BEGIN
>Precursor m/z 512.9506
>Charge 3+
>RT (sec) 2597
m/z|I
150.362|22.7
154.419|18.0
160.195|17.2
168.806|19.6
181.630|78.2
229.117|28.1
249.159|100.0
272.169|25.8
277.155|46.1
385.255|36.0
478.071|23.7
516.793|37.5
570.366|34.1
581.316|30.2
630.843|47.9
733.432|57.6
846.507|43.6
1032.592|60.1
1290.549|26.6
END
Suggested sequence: YLVEADLYK(+57.02)LPR - high
Mods: carbamidomethylation on K9 | Monoisotopic mass: 1535.8348 Da | Explained intensity: 73% | Source protein: Metal resistance protein YCF1 (YCF1, P39109) | Residues: 237-248 | Protein's organism: Saccharomyces cerevisiae | Measured neutral mass: 1535.830 Da | Order not fixed by the main ion series: Y1-L2, A5-D6, P11-R12
Identified fragments: 272.17 y2 | 385.26 y3 | 570.37 y4 | 733.43 y5 | 846.51 y6 | 1032.59 y8 | 516.79 y8^2 | 581.32 y9^2 | 630.84 y10^2 | 277.16 b2 | 249.16 a2 | 229.12 int(VE)

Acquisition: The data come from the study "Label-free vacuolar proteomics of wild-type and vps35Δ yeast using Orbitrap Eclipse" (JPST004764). The sample was prepared from Saccharomyces cerevisiae. The study asks which proteins, especially retromer cargoes, accumulate in the vacuole when the retromer subunit Vps35 is missing. Vacuoles were isolated from wild-type and vps35 deletion budding yeast grown to stationary phase and compared by label-free proteomics. Sample conditions: strain: BY4741; material: isolated vacuoles; genotype: vps35 deletion; time: stationary phase. Proteins were cut into peptides with trypsin. Spectra from Orbitrap Eclipse, fragmentation method HCD.